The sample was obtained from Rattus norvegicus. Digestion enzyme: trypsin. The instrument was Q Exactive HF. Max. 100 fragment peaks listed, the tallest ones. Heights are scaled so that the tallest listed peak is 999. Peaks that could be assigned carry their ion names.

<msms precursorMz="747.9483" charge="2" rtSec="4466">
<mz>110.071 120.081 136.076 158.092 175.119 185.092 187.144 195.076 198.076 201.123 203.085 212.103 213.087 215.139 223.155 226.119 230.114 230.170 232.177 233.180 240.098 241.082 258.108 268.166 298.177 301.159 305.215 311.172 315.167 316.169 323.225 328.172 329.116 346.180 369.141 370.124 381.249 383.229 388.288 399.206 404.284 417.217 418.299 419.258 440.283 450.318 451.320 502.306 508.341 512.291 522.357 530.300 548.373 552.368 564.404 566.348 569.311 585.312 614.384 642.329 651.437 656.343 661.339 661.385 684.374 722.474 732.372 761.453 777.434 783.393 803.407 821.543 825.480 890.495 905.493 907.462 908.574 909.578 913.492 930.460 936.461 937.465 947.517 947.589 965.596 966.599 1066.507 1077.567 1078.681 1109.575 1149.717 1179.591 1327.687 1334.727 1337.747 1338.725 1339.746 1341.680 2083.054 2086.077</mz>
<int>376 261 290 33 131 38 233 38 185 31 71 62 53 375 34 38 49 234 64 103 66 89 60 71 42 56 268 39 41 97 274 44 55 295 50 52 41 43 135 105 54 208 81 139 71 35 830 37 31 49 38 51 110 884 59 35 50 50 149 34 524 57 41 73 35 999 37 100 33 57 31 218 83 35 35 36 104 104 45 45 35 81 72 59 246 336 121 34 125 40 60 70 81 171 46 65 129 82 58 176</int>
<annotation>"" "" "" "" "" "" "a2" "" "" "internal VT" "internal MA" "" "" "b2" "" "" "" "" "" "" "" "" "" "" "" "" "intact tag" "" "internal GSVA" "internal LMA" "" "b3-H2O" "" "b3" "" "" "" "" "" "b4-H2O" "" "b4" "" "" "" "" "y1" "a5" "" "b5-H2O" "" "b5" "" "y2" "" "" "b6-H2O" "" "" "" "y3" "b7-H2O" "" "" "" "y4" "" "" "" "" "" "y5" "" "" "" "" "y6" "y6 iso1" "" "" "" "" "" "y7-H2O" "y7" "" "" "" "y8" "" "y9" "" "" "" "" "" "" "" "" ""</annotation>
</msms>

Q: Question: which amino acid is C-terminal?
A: The residue is lysine (K).

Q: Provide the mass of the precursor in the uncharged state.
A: Multiplying (m/z − 1.00728) by 2 gives a neutral mass of 1493.882 Da.

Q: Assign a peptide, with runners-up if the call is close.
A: TLMALGSVAVTK(+304.21), probability 0.99